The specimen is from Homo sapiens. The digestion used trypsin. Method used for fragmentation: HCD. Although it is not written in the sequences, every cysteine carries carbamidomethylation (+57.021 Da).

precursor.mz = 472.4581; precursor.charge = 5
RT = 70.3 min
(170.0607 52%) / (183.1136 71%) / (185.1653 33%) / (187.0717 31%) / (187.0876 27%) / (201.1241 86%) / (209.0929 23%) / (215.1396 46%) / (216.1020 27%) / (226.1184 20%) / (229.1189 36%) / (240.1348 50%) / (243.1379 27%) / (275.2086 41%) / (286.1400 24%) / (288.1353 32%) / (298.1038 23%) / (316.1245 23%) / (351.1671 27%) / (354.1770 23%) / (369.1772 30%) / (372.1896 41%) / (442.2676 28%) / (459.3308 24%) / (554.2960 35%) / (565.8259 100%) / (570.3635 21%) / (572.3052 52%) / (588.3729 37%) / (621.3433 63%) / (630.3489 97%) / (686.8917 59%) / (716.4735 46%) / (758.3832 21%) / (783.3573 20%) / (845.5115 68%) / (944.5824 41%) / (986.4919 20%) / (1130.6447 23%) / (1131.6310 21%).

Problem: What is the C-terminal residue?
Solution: Lysine, symbol K.

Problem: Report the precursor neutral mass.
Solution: First m/z − 1.00728, then × 5: 2357.254 Da.

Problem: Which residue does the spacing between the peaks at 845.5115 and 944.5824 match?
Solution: The difference is 99.0709, which corresponds to valine (V), residue mass 99.0684.

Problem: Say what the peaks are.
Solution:
275.2086 y2
459.3308 y4
588.3729 y5
716.4735 y6
845.5115 y7
944.5824 y8
1130.6447 y10
565.8259 y10++
630.3489 y11++
686.8917 y12++
372.1896 b3
572.3052 b5
758.3832 b6
986.4919 b8
570.3635 y5-H2O
621.3433 y11-H2O++
226.1184 b2-NH3
354.1770 b3-H2O
554.2960 b5-H2O
183.1136 int. VT-H2O
187.0717 int. EG
201.1241 int. VT
229.1189 int. EV
286.1400 int. GEV
288.1353 int. TW
442.2676 int. KEAL

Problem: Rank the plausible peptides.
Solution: NKEVTWEVLEGEVEKEALKK [very high, 99%]